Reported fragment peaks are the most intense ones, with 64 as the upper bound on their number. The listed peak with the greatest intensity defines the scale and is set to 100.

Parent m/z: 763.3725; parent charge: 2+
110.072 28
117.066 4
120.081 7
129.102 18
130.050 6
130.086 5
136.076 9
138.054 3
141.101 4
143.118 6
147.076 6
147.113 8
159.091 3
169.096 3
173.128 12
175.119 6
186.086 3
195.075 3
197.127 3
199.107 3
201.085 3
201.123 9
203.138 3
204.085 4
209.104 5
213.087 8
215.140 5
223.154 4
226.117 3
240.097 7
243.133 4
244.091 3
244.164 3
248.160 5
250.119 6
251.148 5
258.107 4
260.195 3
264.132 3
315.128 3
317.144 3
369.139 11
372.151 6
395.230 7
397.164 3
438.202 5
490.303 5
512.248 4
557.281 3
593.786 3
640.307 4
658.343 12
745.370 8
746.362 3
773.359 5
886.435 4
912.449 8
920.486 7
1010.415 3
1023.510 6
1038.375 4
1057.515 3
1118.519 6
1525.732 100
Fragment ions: y1 = 147.11; y2 = 260.20; y4 = 557.28; y6 = 773.36; y7 = 886.44; y8 = 1023.51; y8++ = 512.25; b6 = 640.31; y1-H2O = 129.10; y1-NH3 = 130.09; b4-H2O = 372.15; a1 = 117.07; precursor = 1525.73; immonium H = 110.07
Candidate sequences: {"(cam)-SSSALHITDC(cam)HLK": 0.60}
Observed mass: 1524.730 Da

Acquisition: The sample was taken from Mus musculus. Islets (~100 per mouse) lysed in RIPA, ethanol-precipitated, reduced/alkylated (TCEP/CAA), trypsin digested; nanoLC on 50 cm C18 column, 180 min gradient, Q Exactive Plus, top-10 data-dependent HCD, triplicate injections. Recorded for this sample: strain: NOD; material: pancreatic islets. The digestion used trypsin. Fragment peaks have been charge-reduced to 1+ wherever their charge could be determined.